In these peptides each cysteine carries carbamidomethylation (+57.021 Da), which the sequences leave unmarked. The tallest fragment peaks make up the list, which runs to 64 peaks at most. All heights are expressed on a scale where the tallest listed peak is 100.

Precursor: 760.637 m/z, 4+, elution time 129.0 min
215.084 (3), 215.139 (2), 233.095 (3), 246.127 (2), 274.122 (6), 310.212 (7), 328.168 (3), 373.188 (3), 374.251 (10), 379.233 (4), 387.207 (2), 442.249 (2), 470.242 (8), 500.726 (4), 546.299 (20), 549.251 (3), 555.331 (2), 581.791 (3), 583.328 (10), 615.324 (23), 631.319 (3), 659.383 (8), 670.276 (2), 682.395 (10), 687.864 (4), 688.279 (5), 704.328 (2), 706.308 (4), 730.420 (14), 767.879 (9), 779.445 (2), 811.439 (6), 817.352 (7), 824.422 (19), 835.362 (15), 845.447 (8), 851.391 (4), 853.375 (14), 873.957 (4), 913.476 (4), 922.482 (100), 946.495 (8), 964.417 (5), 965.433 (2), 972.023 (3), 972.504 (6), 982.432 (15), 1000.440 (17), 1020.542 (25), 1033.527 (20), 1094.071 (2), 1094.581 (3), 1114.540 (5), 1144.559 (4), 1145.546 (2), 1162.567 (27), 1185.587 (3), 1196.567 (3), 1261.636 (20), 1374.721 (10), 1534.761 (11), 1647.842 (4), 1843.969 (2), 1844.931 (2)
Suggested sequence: MTLTDGSFFPVPVLCLVESTDAIGDAKR
Confidence: 99%
Mods: only the fixed ones | Chemical formula: C134H215N33O43S2 | Matched intensity: 88% | Bonds covered: 19 of 27 | Order not fixed by the main ion series: M1-T2, L3-S7, G24-D25, A26-R28
Interpreted peaks:
  215.084 b(2)-H2O+
  215.139 internal TL
  233.095 b(2)+
  246.127 internal LC-CO
  274.122 internal LC
  310.212 internal PVL
  328.168 b(3)-H2O+
  373.188 internal VLC
  374.251 y(3)+
  387.207 internal LCL
  470.242 internal PVLC
  546.299 y(5)+
  581.791 y(11)++
  583.328 internal PVLCL
  615.324 y(17)+++
  631.319 y(12)++
  659.383 y(6)+
  682.395 internal PVLCLV
  687.864 y(13)++
  706.308 b(7)+
  730.420 y(7)+
  767.879 y(14)++
  824.422 y(15)++
  835.362 b(8)-H2O+
  845.447 y(8)+
  853.375 b(8)+
  873.957 y(16)++
  913.476 y(17)-H2O++
  922.482 y(17)++
  946.495 y(9)+
  972.023 y(18)++
  982.432 b(9)-H2O+
  1000.440 b(9)+
  1020.542 y(19)++
  1033.527 y(10)+
  1094.071 y(20)++
  1094.581 y(20)++ 13C
  1144.559 y(11)-H2O+
  1145.546 y(11)-NH3+
  1162.567 y(11)+
  1196.567 b(11)+
  1261.636 y(12)+
  1374.721 y(13)+
  1534.761 y(14)+
  1647.842 y(15)+
  1843.969 y(17)+

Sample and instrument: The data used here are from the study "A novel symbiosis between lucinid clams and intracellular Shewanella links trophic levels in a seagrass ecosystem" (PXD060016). Sample conditions: organism: Loripes orbiculatus with symbionts (Candidatus Thiodiazotropha taylori, Shewanella sp.); material: gill tissue; setting: intertidal seagrass sediment. Enzyme used for proteolysis: trypsin. Acquisition details: instrument Q Exactive HF, fragmentation HCD.